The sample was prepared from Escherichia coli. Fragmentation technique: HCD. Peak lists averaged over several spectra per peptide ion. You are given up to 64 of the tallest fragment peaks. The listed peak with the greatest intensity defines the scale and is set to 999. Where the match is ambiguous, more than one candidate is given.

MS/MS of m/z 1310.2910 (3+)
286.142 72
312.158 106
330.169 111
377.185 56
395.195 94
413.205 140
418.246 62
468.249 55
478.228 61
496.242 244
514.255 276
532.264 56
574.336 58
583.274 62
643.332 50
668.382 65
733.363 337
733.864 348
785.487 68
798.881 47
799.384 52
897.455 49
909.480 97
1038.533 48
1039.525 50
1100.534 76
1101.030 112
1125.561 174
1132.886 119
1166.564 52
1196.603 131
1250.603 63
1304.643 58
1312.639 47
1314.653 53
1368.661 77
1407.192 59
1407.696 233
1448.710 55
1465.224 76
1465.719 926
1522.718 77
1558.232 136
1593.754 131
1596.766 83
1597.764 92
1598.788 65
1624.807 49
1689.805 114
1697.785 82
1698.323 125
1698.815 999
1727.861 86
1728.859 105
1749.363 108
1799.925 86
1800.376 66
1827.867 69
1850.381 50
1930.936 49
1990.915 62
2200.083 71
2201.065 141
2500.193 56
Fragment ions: int(GVE) 286.142, b(3)-H2O 312.158, b(3) 330.169, b(4)-H2O 413.205, y(3) 418.246, int(PLAAD) 468.249, b(5)-H2O 514.255, b(5) 532.264, y(5) 574.336, int(PLAADD) 583.274, y(13)++ 733.363, y(13)++ isotope 733.864, y(14)++ 798.881, y(14)++ isotope 799.384, y(8) 909.480, y(9) 1038.533, y(9) isotope 1039.525, y(19)++ 1100.534, y(19)++ isotope 1101.030, y(10) 1125.561, precursor-NH3+++ 1304.643, y(12) 1368.661, y(13)-NH3 1448.710, y(13) 1465.719, y(14) 1596.766, y(14) isotope 1597.764, y(14) 2nd isotope 1598.788, y(15) 1697.785, y(32)++ 1800.376, y(19) 2200.083, y(19) isotope 2201.065
What it could be: {"EVTTTPLAADDW[Oxidation]KGVEPIYETMPGWSESTFGVKDR": 0.70, "EVTTTP[Oxidation]LAADDWKGVEPIYETMPGWSESTFGVKDR": 0.10, "EVTTTPLAADDWKGVEPIYETM[Oxidation]PGWSESTFGVKDR": 0.10}
Protein match: Adenylosuccinate synthetase (purA, P0A7D4); Residues: 355-389; Taxon: Escherichia coli